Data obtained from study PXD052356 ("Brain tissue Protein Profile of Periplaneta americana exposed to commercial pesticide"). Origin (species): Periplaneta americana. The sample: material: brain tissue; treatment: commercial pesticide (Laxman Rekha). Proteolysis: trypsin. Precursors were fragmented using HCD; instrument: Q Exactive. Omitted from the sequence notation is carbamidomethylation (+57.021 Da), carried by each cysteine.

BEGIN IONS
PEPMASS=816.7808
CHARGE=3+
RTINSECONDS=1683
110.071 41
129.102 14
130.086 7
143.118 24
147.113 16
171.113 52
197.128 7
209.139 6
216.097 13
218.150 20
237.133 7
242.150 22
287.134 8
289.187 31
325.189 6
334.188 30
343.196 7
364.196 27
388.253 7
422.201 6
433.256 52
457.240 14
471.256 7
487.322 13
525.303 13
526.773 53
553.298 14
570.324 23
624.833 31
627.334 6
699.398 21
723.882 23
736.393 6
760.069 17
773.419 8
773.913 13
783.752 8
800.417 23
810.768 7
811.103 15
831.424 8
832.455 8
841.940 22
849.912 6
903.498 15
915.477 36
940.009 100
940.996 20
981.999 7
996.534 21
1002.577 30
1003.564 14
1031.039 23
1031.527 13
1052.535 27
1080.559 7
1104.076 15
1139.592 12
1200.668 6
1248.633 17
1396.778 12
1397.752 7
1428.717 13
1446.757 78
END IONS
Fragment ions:
H immonium	110.071
y1-H2O+	129.102
y1-NH3+	130.086
a2+	143.118
y1+	147.113
b2+	171.113
internal PV	197.128
internal VH-CO	209.139
internal TN	216.097
y2+	218.150
internal VH	237.133
b3+	242.150
internal ATN	287.134
y3+	289.187
b4-H2O+	325.189
internal PVH	334.188
b4+	343.196
y4+	388.253
internal PVHV	433.256
b5+	457.240
y5+	487.322
y10++	526.773
b6-NH3+	553.298
b6+	570.324
y12++	624.833
y7+	699.398
y14++	723.882
y21+++	736.393
y15++	773.419
y23+++	783.752
precursor-H2O+++	810.768
precursor-NH3+++	811.103
y16++	841.940
b9+	903.498
y9+	915.477
y18++	940.009
y19++	996.534
b10+	1002.577
b20++	1031.039
y10+	1052.535
b21++	1080.559
y21++	1104.076
y22++	1139.592
b12+	1200.668
b14+	1396.778
y14+	1446.757
Proposed peptide: VAATNLPVHVPTPVHDTPDVVAAK
Match confidence: 99%
Other contenders: none
Mods: none
Molecular formula: C110H178N30O33
Mass error: +1.4 ppm
Share of listed intensity explained: 82%
Taxon: Periplaneta americana